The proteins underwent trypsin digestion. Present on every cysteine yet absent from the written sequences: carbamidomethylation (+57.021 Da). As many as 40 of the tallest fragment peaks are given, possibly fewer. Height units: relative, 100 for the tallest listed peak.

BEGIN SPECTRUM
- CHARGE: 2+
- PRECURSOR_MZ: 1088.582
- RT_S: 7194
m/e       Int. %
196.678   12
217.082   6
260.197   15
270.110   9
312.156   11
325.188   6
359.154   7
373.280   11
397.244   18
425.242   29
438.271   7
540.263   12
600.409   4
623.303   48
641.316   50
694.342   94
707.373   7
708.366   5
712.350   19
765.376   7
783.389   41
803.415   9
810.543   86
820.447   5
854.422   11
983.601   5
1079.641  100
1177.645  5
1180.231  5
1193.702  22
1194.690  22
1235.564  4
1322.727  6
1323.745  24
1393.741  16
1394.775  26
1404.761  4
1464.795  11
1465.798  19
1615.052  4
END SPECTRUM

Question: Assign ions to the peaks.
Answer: 1079.641 y10, 694.342 b7-H2O, 810.543 y7, 641.316 b6, 623.303 b6-H2O, 783.389 b8, 425.242 b4, 1193.702 y11, 712.350 b7, 1465.798 y14 M+1, 397.244 a4, 1393.741 y13, 260.197 y2, 540.263 b5, 854.422 b9, 312.156 b3, 1464.795 y14, 373.280 y3, 270.110 PGD internal, 765.376 b8-H2O, 359.154 DTAA internal, 438.271 PLNL internal, 325.188 PLN internal, 1322.727 y12, 217.082 DT internal, 600.409 y5

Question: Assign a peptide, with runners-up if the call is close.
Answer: [Gln->pyro-Glu]-QSLLDTAAAENPGDPLNLILK
Probability correct: 0.99

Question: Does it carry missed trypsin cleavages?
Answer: Missed cleavages: none.

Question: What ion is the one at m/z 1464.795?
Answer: The m/z 1464.795 peak is y14, meaning the last 14 residues (AAENPGDPLNLILK), charge 1+.